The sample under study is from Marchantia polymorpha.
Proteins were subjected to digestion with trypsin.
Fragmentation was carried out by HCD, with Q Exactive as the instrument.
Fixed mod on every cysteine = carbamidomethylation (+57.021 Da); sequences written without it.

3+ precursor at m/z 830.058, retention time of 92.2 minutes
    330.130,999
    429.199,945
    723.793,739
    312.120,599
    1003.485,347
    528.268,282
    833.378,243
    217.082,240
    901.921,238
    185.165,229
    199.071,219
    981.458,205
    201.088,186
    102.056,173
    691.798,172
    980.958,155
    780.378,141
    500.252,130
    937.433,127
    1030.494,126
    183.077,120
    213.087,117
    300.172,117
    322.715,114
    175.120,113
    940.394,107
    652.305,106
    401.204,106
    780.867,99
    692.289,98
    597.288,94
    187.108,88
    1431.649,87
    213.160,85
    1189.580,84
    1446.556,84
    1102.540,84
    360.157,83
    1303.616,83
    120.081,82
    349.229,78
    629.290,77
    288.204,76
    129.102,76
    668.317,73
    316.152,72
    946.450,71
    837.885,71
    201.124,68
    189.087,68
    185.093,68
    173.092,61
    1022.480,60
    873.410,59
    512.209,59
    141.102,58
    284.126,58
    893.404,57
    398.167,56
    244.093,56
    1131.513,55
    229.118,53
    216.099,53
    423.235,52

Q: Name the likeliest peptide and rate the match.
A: {"[Acetyl]-ASEVVSAGADGAGANSVGLGFESHEK": "confident"}

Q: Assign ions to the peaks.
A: 102.06 = Imm-E, 120.08 = Imm-F, 129.10 = y1-H2O, 173.09 = a2, 183.08 = b2-H2O, 187.11 = internal-VS, 189.09 = internal-SE-CO, 199.07 = internal-SE-H2O, 201.09 = b2, 201.12 = internal-EV-CO, 216.10 = internal-SAG, 217.08 = internal-SE, 229.12 = internal-EV, 244.09 = internal-GAD, 312.12 = b3-H2O, 316.15 = internal-SEV, 330.13 = b3, 401.20 = a4, 429.20 = b4, 500.25 = y4, 528.27 = b5, 597.29 = b6-H2O, 629.29 = y5, 668.32 = b7-H2O, 780.38 = y16²⁺, 833.38 = y7, 837.89 = y17²⁺, 873.41 = y18²⁺, 893.40 = y19-NH3²⁺, 901.92 = y19²⁺, 937.43 = y20²⁺, 946.45 = y8, 980.96 = y21²⁺, 981.46 = y21²⁺ M+1, 1003.49 = y9, 1030.49 = y22²⁺, 1102.54 = y10, 1189.58 = y11, 1303.62 = y12

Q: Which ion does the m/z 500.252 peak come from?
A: Identity of m/z 500.252: y4 - the last 4 residues (SHEK), charge 1+.

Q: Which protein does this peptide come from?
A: DNA/RNA-binding protein Alba-like domain-containing protein (AXG93_1660s1310, A0A176VSQ9), residues 2 to 27.

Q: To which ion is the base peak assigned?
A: Ion b3 is the peak at m/z 330.130: the first 3 residues (ASE), charge 1+.